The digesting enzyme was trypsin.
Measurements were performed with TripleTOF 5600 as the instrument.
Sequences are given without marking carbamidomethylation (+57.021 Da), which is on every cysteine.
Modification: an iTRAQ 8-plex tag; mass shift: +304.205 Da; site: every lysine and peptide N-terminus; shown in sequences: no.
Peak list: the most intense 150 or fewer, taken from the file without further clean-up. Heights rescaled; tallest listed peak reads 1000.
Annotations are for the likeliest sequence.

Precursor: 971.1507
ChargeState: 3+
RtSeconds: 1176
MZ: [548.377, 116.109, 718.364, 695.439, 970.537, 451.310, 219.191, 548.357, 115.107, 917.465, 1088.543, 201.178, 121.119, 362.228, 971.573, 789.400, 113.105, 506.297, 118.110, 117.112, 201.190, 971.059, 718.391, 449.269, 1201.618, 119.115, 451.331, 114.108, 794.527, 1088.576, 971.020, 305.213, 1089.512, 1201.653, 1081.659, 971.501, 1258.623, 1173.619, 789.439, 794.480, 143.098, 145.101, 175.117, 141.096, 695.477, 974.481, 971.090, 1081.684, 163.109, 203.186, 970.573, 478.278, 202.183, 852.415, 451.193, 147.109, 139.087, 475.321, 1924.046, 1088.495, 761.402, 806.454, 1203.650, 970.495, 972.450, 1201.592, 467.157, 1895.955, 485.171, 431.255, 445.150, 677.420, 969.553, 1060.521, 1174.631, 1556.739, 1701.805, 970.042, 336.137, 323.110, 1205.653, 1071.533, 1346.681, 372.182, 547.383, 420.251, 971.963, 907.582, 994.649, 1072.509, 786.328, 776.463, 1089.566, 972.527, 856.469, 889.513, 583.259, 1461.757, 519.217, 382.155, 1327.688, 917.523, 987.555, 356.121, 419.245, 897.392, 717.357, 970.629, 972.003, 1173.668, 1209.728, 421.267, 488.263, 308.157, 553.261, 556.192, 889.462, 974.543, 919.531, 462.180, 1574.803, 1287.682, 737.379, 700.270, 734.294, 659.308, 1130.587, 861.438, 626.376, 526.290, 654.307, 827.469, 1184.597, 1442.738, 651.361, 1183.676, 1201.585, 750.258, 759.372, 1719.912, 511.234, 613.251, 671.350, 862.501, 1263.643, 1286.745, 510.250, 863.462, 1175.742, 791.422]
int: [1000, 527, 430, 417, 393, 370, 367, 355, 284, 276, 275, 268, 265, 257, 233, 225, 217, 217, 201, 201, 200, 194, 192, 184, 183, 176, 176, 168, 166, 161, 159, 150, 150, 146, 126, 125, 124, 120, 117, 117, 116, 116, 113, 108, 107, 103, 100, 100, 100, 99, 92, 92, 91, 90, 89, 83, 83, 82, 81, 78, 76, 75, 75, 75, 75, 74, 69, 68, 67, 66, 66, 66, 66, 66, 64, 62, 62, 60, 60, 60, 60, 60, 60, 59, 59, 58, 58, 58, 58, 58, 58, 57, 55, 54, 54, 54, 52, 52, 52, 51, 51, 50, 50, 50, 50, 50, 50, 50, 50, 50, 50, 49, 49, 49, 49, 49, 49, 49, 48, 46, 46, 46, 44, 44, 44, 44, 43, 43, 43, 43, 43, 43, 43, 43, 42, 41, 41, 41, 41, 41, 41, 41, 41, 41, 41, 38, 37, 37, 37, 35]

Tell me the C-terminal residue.
The residue is lysine (K).

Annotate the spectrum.
451.310 y1 +K | 548.377 y2 +P | 695.439 y3 +F | 907.582 y5 +LV | 1081.659 y7 +SS | 1209.728 y8 +Q | 362.228 b1 +G | 449.269 b2 +S | 506.297 b3 +G | 718.364 b5 +PD | 789.400 b6 +A | 917.465 b7 +Q | 974.481 b8 +G | 1088.543 b9 +N | 1201.618 b10 +I | 1258.623 b11 +G | 1088.576 y18-H2O(2+) | 431.255 b2-H2O | 1184.597 b10-NH3 | 1556.739 b14-H2O | 421.267 a2 | 1173.619 a10 | 305.213 intact tag | 113.105 tag reporter | 114.108 tag reporter | 115.107 tag reporter | 116.109 tag reporter | 117.112 tag reporter | 118.110 tag reporter | 119.115 tag reporter | 121.119 tag reporter | 1174.631 a10 isotope

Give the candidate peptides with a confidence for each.
  GSGPDAQGNIGSDNQQSSLVFPK	near certain, 99%

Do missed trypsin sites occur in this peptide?
Count: 0.

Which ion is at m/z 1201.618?
The identity of the m/z 1201.618 peak is b10: the first 10 residues (GSGPDAQGNI), charge 1+.

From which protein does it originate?
Heat shock 70 kDa protein (Ahy_B09g094800, A0A444XCH2), residues 405 to 427.